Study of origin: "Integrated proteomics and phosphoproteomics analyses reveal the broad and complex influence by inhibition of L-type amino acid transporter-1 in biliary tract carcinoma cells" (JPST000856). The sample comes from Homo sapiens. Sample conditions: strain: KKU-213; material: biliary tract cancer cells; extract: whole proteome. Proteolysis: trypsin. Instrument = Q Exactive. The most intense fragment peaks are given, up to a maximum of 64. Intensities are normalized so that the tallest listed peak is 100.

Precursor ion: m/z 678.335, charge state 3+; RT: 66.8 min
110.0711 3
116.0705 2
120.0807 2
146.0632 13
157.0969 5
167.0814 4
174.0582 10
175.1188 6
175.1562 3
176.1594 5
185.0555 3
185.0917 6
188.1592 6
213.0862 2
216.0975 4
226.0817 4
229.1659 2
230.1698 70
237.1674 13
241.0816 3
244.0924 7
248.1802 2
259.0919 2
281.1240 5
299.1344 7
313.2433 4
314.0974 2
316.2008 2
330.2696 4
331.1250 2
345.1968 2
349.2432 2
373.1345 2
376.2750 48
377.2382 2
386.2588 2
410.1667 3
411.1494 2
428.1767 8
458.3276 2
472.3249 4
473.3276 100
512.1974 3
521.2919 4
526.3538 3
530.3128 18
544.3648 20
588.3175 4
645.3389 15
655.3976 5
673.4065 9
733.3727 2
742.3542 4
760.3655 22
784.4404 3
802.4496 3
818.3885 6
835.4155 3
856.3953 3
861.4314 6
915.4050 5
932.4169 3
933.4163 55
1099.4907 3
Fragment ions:
473.33: y2
230.17: cleaved tag
933.42: b6
376.28: y1
544.36: y3
530.31: DK(tmt)G internal
645.34: DDK(tmt)G internal
146.06: a1
237.17: y2++
174.06: b1
673.41: y4
428.18: PSNE internal
244.09: NE internal
299.13: PSN internal
185.09: PS internal
818.39: b5
281.12: PSN-H2O internal
915.41: b6-H2O
157.10: PS-CO internal
655.40: y4-H2O
167.08: PS-H2O internal
226.08: NE-H2O internal
216.10: NE-CO internal
588.32: DDK(tmt) internal
802.45: y5
241.08: EE-H2O internal
1099.49: b8-H2O
784.44: y5-H2O
526.35: y3-H2O
259.09: EE internal
373.13: NEE internal
331.13: SNE internal
213.09: DP internal
Assignment: (ac)-MDDK(tmt)GDPSNEEAPK(tmt) (0.99)
Modifications: acetylation on the N-terminus, a TMT 6/10/11-plex tag on K4 and a TMT 6/10/11-plex tag on K14
Molecular formula: C79[13C]8H139N19[15N]2O32S
Theoretical neutral mass: 2031.9825 Da
Explained intensity: 80%
Species: Homo sapiens
Residues whose order the peaks leave open: D2-G5, P7-N9